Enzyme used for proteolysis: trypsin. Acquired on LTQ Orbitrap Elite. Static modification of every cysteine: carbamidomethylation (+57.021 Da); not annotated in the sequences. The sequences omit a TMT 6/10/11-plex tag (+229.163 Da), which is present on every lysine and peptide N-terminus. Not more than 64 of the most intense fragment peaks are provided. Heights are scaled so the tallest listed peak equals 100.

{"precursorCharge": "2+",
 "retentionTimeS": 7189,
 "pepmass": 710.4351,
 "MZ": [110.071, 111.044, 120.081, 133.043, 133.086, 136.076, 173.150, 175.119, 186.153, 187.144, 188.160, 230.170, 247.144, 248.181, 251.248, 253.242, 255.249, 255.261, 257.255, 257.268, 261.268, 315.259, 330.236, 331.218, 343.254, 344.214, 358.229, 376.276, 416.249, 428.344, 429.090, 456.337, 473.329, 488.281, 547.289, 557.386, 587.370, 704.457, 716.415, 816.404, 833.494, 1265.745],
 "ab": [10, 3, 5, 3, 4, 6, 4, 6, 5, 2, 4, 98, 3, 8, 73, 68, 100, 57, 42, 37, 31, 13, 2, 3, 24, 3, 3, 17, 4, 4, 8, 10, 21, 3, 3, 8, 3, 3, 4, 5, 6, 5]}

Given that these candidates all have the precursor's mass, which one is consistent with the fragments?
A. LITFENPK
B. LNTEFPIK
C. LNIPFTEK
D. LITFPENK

LITFENPK, listed as A. Number of matched b and y ions: 9 for A, 2 for B, 2 for C and 6 for D.

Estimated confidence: 99%
Annotation:
120.08,Imm-F
230.17,cleaved tag
315.26,a1
343.25,b1
376.28,y1
428.34,a2
456.34,b2
473.33,y2
557.39,b3
587.37,y3
704.46,b4
716.42,y4
833.49,b5